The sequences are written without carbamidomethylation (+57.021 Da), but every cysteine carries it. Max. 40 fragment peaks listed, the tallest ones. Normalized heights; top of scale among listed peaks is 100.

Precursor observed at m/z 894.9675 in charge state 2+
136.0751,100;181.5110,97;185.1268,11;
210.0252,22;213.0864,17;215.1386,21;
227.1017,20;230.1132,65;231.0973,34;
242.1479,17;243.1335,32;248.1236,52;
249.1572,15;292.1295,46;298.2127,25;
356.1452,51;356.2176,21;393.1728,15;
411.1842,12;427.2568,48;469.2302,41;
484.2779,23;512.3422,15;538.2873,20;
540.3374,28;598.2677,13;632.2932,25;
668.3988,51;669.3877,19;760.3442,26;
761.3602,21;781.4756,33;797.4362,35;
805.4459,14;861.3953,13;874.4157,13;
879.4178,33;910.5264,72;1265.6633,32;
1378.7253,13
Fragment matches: {"248.12": "y2", "411.18": "y3", "879.42": "y7", "185.13": "b2", "298.21": "b3", "427.26": "b4", "540.34": "b5", "668.40": "b6", "781.48": "b7", "910.53": "b8", "1265.66": "b11", "1378.73": "b12", "230.11": "y2-18", "231.10": "y2-17", "393.17": "y3-18", "861.40": "y7-18", "512.34": "a5", "215.14": "int(LE-28)", "227.10": "int(EP)", "242.15": "int(LQ)", "243.13": "int(LE)", "292.13": "int(YQ)", "356.15": "int(EPE)", "356.22": "int(LLE)", "469.23": "int(LEPE)", "484.28": "int(LELQ)", "632.29": "int(PEELY)", "136.08": "immonium Y"}
Rank 1: ALLELQLEPEELYQT
Match confidence: 99%
Mods: none
Chemical formula: C81H129N17O28
Monoisotopic mass: 1787.9193 Da
Precursor error: +0.6 ppm
Explained intensity: 75%
Cleavages seen: 10 of 14
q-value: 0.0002
Cleavage: one end was not made by the enzyme
Residues the ladder does not order: A1-L2, P9-E11, Q14-T15

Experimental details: The sample analysed here came from Homo sapiens. The study asks which post-translational modifications leucyl-tRNA synthetase (LARS) acquires when cells are stimulated with amino acids, linked to its lysosomal, mTORC1-activating role. FLAG-tagged LARS expressed in HEK293T cells was affinity-purified after 24 h amino acid starvation or after 1 h amino acid restimulation, and the LARS gel band was analysed for phosphorylation. The sample: strain: HEK293T; material: cells; genotype: overexpression of FLAG-tagged LARS; extract: anti-FLAG affinity purification, in-gel digest of LARS band. Peptides were produced with trypsin as the protease. The peptides were measured on Orbitrap Eclipse.